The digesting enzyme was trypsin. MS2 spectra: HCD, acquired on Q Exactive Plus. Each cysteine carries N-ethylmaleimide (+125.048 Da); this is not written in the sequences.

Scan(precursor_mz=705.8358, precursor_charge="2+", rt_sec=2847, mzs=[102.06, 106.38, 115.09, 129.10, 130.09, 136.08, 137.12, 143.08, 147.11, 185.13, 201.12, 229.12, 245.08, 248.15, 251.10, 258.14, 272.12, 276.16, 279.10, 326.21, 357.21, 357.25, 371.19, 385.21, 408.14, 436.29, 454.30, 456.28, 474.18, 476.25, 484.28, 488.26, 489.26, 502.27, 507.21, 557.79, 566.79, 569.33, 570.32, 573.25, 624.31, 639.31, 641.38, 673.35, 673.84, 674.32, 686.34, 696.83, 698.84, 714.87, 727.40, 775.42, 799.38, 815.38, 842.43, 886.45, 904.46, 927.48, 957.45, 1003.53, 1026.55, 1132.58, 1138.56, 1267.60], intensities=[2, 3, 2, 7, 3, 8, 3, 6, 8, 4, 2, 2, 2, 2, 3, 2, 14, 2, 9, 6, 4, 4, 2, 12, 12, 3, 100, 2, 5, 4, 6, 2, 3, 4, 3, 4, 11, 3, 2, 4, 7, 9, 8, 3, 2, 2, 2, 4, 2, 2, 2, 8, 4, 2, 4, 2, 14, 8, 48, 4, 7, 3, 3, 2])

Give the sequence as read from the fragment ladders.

Given a precursor m/z of 705.8358 and a charge of 2+, the neutral mass equals 1409.657 Da.

Take water plus a proton (19.018) as the start and read the y series from the C-terminus:
y1 185.13: +166.11 = R(+10.01)
y3 476.25: +291.12 = a gap consistent with Q + Y
y4 639.31: +163.06 = Y
y5 775.42: +136.11 = K(+8.01)
y6 904.46: +129.04 = E
y7 1003.53: +99.07 = V
y8 1132.58: +129.05 = E
From the last y ion to the whole peptide (MH+): 278.08 = a gap consistent with D + Y, or M + M(+15.99)

b fragments, read from the N-terminus, starting with one proton (1.007):
b2 279.10: +278.09 = a gap consistent with D + Y, or F + M, or M + M(+15.99)
b3 408.14: +129.04 = E
b4 507.21: +99.07 = V

Putting the steps together: <278.09>EVEK(+8.01)Y<291.12>R(+10.01). This is not a full sequence.

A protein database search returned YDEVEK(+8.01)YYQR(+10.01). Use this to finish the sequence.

278.09 = YD (calculated 278.090)
291.12 = YQ (calculated 291.122)
Total: 1409.658 Da calculated, 1409.657 Da from the precursor.

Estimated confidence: confident
Assignments: 904.46: y6; 408.14: b3; 566.79: y8^2+; 279.10: b2; 639.31: y4; 775.42: y5; 136.08: immonium Y; 624.31: y9^2+; 1003.53: y7; 557.79: y8-H2O^2+; 185.13: y1; 476.25: y3; 696.83: parent-H2O^2+; 502.27: y7^2+; 251.10: a2; 1132.58: y8; 507.21: b4; 102.06: immonium E; 886.45: y6-H2O